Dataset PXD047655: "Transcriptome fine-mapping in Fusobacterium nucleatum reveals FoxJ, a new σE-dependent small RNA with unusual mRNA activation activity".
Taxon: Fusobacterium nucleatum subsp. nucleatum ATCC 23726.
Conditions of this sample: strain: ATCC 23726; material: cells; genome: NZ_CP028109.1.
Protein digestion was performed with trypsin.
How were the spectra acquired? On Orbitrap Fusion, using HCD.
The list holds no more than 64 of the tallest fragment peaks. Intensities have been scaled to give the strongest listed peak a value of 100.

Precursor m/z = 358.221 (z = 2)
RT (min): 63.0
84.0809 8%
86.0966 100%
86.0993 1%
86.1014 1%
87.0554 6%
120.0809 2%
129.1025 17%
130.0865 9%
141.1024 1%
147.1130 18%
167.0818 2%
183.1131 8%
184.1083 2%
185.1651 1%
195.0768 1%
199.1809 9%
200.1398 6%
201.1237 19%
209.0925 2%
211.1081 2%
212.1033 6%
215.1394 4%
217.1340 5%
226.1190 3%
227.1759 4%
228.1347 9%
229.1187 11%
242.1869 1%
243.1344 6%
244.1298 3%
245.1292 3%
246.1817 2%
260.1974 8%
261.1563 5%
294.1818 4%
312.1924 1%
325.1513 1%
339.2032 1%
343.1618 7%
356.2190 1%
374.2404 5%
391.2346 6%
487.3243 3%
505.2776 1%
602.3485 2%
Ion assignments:
| m/z | ion |
|---|---|
| 147.1130 | y1 |
| 260.1974 | y2 |
| 487.3243 | y5 |
| 602.3485 | y6 |
| 229.1187 | b2 |
| 129.1025 | y1-H2O |
| 130.0865 | y1-NH3 |
| 242.1869 | y2-H2O |
| 211.1081 | b2-H2O |
| 201.1237 | a2 |
| 228.1347 | VGA internal |
| 343.1618 | DVGA internal |
| 84.0809 | Imm-K-NH3 |
| 86.0966 | Imm-L/I |
Best hit: IDVGALK
Chance of being right: 95%
PTMs: none
Formula: C32H58N8O10
Calculated mass: 714.4276 Da
Bond coverage: 4 of 6
Source protein: UbiD family decarboxylase (PSR69_01125, A0AAX3MAZ2)
Location: 1037-1043
Stretches of unproven order: V3-A5